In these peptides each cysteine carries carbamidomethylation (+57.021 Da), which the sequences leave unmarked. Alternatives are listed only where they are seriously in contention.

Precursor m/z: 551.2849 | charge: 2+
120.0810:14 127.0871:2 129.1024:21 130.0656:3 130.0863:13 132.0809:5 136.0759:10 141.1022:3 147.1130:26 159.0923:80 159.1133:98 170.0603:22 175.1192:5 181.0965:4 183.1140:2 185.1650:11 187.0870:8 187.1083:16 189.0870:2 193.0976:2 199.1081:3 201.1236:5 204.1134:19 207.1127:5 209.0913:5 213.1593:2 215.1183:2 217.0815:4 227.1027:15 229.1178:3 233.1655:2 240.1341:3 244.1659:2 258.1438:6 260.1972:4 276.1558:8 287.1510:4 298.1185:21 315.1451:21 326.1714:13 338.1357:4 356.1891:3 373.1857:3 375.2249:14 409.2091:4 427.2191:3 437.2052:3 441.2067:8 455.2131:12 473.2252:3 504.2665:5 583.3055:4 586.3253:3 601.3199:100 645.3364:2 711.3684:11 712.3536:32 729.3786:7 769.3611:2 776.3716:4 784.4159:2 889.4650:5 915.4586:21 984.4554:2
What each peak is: 147.1130 y1, 276.1558 y2, 375.2249 y3, 504.2665 y4, 601.3199 y5, 729.3786 y6, 915.4586 y7, 187.1083 b2, 373.1857 b3, 129.1024 y1-H2O, 130.0863 y1-NH3, 258.1438 y2-H2O, 583.3055 y5-H2O, 711.3684 y6-H2O, 712.3536 y6-NH3, 356.1891 y6-H2O(2+), 159.1133 a2, 199.1081 int(PE-CO), 201.1236 int(EV-CO), 209.0913 int(PE-H2O), 227.1027 int(PE), 229.1178 int(EV), 287.1510 int(WQ-CO), 315.1451 int(WQ), 326.1714 int(PEV), 455.2131 int(PEVE), 159.0923 immonium W
Best candidate: SVWQPEVEK
Probability: 0.99
Calculated mass: 1100.5502 Da
Precursor error: +4.6 ppm
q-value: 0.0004

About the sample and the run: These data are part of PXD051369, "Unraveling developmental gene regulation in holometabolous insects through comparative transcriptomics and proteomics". Derived from Bombyx mori. Sample conditions: material: whole animal; time: egg, freshly laid (white); stage: egg. The digest was prepared with trypsin. Instrument and fragmentation method: Orbitrap Exploris 480, HCD.